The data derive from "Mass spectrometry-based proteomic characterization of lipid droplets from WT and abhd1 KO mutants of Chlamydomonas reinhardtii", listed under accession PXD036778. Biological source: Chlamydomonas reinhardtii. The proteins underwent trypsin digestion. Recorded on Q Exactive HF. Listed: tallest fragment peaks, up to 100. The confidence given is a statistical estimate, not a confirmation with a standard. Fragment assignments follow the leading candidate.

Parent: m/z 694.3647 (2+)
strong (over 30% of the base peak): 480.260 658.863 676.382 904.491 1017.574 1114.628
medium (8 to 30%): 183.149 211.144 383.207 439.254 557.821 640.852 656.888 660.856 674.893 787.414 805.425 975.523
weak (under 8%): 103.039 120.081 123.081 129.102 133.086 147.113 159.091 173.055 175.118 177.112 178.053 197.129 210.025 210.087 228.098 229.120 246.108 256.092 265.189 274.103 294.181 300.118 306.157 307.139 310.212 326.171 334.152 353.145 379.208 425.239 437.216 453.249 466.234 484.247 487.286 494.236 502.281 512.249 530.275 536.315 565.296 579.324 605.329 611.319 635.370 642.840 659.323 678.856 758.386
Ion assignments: 147.113 -> y1+ +K, 294.181 -> y2+ +F, 480.260 -> y3+ +W, 579.324 -> y4+ +V, 676.382 -> y5+ +P, 805.425 -> y6+ +E, 904.491 -> y7+ +V, 1017.574 -> y8+ +I, 1114.628 -> y9+ +P, 557.821 -> y9++, 173.055 -> b2+ +N[Deamidated]G, 274.103 -> b3+ +T, 129.102 -> y1-H2O+, 787.414 -> y6-H2O+, 256.092 -> b3-H2O+, 353.145 -> b4-H2O+, 565.296 -> b6-H2O+, 246.108 -> a3+, 183.149 -> internal-PI-CO, 197.129 -> internal-PV, 211.144 -> internal-PI, 229.120 -> internal-VE, 310.212 -> internal-PIV, 326.171 -> internal-VEP, 334.152 -> internal-WF, 383.207 -> internal-PVW, 425.239 -> internal-VEPV, 439.254 -> internal-PIVE, 512.249 -> internal-EPVW, 530.275 -> internal-PVWF, 120.081 -> imm F, 159.091 -> imm W
Sequences that fit:
1. N[Deamidated]GTPIVEPVWFK: 99%
Elemental formula: C67H98N14O18
Theoretical neutral mass: 1386.7184 Da
Precursor mass error: -2.5 ppm
Backbone bonds with an ion: 10 of 11
Protein match: Chlorophyll a-b binding protein, chloroplastic (Lhcb3, Q9ZSJ4)